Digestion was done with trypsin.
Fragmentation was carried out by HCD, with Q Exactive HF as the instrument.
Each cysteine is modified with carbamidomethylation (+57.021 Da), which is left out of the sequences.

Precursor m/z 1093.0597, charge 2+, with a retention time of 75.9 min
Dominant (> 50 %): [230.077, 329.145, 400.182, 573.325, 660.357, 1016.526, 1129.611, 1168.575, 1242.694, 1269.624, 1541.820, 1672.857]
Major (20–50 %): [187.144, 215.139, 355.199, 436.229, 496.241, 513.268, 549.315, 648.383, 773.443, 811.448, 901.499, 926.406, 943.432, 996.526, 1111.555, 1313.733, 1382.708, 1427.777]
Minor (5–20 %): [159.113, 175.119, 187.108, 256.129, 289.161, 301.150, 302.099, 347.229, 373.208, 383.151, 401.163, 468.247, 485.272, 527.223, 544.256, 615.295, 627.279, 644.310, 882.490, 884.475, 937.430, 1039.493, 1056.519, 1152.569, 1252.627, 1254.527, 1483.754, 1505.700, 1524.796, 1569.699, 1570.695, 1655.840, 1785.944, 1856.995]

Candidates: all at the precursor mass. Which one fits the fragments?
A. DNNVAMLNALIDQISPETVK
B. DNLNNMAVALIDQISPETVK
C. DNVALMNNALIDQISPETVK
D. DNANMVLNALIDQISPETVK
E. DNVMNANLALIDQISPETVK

Answer: C
Ion matches (b and y): 13 for A, 12 for B, 21 for C, 13 for D and 14 for E.

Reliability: near certain, 98%
Peak assignments:
230.077	b2
301.150	a3
329.145	b3
347.229	y3
400.182	b4
485.272	a5
496.241	b5-17
513.268	b5
573.325	y5
627.279	b6-17
644.310	b6
660.357	y6
773.443	y7
884.475	y8-17
901.499	y8
926.406	b9-17
943.432	b9
1016.526	y9
1039.493	b10-17
1056.519	b10
1129.611	y10
1152.569	b11-17
1242.694	y11
1313.733	y12
1427.777	y13
1524.796	y14-17
1541.820	y14
1655.840	y15-17
1672.857	y15
1785.944	y16
1856.995	y17